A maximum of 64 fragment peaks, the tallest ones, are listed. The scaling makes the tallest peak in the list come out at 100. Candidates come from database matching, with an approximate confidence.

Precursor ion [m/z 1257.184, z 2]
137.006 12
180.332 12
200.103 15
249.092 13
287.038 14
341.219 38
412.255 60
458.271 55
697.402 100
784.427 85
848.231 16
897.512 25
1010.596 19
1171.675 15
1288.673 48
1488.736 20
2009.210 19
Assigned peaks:
- 697.40: y7
- 784.43: y8
- 412.26: b4
- 458.27: y4
- 1288.67: y12
- 341.22: b3
- 897.51: y9
- 1010.60: y10
- 200.10: internal-QA
Candidate: LVQAIQATAETVYDILSPAAPVSR [0.90]
Mods: none | Calculated monoisotopic mass: 2512.3537 Da | From protein: Autophagy-related protein 2 homolog A (ATG2A, Q2TAZ0) | Location: 1804-1827 | Taxon: Homo sapiens | Measured neutral mass: 2512.353 Da

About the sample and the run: Organism(s): Homo sapiens. Sample details: strain: VCaP; material: prostate cancer cell line. Protein digestion was performed with trypsin. Recorded with HCD fragmentation (instrument: Q Exactive Plus).